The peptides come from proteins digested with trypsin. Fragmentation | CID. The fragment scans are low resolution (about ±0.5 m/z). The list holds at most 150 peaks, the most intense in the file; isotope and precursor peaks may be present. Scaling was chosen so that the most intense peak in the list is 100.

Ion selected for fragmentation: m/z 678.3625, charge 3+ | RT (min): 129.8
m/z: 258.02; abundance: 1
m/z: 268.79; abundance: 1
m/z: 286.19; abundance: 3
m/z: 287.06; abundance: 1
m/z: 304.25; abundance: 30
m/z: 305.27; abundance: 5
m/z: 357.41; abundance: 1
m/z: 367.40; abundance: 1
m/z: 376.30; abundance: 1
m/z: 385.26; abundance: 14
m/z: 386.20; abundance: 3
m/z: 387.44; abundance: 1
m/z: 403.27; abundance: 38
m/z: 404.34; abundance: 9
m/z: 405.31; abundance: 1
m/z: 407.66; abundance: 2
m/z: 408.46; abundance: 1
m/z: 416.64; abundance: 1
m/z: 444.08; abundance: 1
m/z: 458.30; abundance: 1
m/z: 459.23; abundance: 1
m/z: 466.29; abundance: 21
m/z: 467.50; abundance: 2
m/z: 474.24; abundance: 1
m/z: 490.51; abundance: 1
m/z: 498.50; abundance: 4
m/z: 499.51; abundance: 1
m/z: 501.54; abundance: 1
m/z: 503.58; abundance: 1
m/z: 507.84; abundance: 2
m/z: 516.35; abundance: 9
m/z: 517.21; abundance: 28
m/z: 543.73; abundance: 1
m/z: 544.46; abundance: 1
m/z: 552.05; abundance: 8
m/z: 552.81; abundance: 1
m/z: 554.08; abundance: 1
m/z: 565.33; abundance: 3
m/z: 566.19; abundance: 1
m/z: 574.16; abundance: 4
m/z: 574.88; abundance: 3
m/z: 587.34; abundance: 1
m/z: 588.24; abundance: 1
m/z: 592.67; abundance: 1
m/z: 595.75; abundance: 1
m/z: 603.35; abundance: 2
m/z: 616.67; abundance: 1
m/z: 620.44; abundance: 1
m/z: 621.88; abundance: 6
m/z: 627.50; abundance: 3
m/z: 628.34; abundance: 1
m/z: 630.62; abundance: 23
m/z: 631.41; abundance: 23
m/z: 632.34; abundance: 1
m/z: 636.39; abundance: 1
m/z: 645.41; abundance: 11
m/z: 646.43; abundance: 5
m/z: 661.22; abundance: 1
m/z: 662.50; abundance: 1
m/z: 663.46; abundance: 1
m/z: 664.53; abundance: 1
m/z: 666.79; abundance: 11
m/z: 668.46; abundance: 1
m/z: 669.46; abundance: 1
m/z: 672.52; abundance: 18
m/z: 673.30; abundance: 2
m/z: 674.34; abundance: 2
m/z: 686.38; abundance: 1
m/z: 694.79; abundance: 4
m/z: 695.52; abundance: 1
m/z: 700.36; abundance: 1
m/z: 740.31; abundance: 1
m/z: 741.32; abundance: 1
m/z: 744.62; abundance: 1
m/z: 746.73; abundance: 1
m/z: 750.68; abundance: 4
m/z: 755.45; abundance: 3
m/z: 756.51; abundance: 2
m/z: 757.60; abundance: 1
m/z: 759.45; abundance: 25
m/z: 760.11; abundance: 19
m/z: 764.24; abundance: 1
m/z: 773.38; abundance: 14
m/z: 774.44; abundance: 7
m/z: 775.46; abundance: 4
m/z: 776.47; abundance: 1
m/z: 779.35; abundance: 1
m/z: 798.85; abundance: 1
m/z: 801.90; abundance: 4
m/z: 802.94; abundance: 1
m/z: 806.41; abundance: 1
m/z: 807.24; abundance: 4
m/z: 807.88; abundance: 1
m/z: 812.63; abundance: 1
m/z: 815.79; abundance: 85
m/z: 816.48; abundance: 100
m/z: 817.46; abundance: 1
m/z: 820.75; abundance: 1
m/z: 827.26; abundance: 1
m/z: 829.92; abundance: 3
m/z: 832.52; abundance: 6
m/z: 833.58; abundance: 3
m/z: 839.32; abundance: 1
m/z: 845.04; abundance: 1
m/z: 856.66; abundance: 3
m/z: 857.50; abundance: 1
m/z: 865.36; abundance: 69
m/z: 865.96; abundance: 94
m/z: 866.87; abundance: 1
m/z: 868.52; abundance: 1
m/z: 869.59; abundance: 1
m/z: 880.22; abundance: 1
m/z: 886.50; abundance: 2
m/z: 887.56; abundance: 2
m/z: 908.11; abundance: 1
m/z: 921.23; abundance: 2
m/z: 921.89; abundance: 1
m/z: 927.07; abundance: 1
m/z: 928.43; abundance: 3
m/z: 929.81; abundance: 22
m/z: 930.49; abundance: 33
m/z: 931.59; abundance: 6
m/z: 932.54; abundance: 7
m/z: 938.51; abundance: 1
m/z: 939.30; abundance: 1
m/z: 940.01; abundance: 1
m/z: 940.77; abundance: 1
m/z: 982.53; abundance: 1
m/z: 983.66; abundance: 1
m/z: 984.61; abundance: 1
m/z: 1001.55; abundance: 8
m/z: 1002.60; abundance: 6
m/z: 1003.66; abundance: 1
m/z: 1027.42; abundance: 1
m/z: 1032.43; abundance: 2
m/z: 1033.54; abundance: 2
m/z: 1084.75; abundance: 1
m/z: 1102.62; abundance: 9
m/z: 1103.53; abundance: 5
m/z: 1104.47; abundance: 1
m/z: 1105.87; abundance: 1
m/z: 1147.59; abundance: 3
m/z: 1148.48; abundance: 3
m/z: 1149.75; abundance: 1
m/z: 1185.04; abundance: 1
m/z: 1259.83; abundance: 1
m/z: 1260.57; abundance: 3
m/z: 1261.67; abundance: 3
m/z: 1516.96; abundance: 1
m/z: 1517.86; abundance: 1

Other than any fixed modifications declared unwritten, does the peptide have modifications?
The answer is yes: a TMT 6/10/11-plex tag on the N-terminus.

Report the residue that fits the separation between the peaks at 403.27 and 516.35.
Taking the difference yields 113.08, in agreement with leucine or isoleucine (L/I), residue mass 113.08.

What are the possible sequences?
(+229.16)-IMEATGVTDIQEIVER, near certain

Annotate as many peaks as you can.
y2+ 304.25
y3+ 403.27
y4+ 516.35
y5+ 645.41
y6+ 773.38
y7+ 886.50
y8+ 1001.55
y9+ 1102.62
y9++ 552.05
b3+ 603.35
b5+ 775.46
b6+ 832.52
b7+ 931.59
b7++ 466.29
b8++ 517.21
b9+ 1147.59
b10+ 1260.57
b12++ 759.45
b13++ 815.79
b14++ 865.96
b15++ 929.81
y2-H2O+ 286.19
y3-H2O+ 385.26
y6-H2O+ 755.45
b8-H2O++ 507.84
b9-H2O++ 565.33
b14-H2O++ 856.66
precursor-H2O+++ 672.52
y3+ 13C 404.34
y6-H2O+ 13C 756.51
y6+ 13C 774.44
b5+ 13C 776.47
b6+ 13C 833.58
y8+ 13C 1002.60
y9+ 13C 1103.53
b10+ 13C 1261.67

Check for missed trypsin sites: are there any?
There are none.

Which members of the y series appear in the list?
y2, y3, y4, y5, y6, y7, y8 and y9.

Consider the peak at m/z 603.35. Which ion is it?
m/z 603.35 is due to b3+, that is, the first 3 residues (IME), charge 1+.